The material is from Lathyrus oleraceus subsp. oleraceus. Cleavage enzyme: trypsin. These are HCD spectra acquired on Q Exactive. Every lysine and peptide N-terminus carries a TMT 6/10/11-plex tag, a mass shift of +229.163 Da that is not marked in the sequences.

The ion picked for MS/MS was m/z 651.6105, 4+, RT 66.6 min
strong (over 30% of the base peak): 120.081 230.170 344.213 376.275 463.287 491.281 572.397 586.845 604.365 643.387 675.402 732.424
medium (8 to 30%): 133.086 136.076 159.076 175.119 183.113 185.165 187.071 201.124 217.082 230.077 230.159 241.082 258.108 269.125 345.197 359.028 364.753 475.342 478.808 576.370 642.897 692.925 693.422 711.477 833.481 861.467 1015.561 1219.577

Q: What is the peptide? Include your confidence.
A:
- NFLAGEEDNVISQ[Deamidated]VERPVK, probability 0.95

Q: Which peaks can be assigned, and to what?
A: 120.081 (imm(F)), 159.076 (int GE-CO), 183.113 (int IS-H2O), 187.071 (int GE), 201.124 (int IS), 217.082 (int SQ[Deamidated]), 230.077 (int DN), 230.170 (whole tag), 258.108 (int AGE), 344.213 (b1+), 364.753 (y4++), 376.275 (y1+), 463.287 (a2+), 475.342 (y2+), 478.808 (y6++), 491.281 (b2+), 572.397 (y3+), 576.370 (a3+), 586.845 (y8++), 604.365 (b3+), 643.387 (y9++), 675.402 (b4+), 692.925 (y10++), 693.422 (y10++ M+1), 711.477 (y4-NH3+), 732.424 (b5+), 861.467 (b6+), 1219.577 (b9+)

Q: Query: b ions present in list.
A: b1, b2, b3, b4, b5, b6 and b9.

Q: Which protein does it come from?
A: Provicilin (P02854, Pisum sativum), residues 379 to 397 (other genes whose proteins hold it: 7).

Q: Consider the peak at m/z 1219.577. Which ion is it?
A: Ion b9+ is the peak at m/z 1219.577: the first 9 residues (NFLAGEEDN), charge 1+.

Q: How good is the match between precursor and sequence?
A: Taking 651.6075 as the calculated m/z, the error equals +4.6 ppm.